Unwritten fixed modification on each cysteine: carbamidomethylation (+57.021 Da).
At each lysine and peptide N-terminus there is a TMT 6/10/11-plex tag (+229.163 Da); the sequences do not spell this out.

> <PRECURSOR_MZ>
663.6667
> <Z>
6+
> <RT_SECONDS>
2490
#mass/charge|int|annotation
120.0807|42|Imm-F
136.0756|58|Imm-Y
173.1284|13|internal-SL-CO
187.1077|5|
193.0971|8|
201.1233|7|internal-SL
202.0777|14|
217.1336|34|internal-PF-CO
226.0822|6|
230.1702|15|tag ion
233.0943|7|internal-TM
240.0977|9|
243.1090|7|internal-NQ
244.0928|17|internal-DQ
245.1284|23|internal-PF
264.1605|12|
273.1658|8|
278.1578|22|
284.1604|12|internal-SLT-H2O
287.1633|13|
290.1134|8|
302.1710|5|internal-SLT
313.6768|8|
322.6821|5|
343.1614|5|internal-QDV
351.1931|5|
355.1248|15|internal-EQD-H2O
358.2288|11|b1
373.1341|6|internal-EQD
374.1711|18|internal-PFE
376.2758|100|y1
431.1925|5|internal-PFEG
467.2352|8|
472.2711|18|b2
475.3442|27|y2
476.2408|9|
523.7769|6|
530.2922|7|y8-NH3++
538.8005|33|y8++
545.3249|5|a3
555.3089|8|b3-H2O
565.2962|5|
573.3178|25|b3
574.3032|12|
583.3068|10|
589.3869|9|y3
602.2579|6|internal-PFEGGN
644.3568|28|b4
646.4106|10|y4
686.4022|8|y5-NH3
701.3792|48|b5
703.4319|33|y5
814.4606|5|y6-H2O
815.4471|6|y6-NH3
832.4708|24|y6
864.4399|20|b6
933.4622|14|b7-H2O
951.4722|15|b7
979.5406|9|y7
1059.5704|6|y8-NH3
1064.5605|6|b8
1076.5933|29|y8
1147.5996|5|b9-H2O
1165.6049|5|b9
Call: QNTAGYSLTMINQSTDQFSLEQDVPFEGGNVK 0.99
Molecular formula: C167[13C]8H272N42[15N]2O59S | Monoisotopic mass: 3975.9566 Da | Mass error: -0.0 ppm | Source protein: Uncharacterized protein (EU348_16825, A0A411DQW5) | Position in protein: 121-152 | Neutral mass: 3975.957 Da

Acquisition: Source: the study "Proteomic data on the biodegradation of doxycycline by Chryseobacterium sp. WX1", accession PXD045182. The specimen is from Chryseobacterium sp. P567. Experimental condition: strain: WX1; material: cells; time: 24 h; medium: doxycycline degradation medium. Protease for the digest: trypsin. Instrument and fragmentation method: Orbitrap Exploris 480, HCD.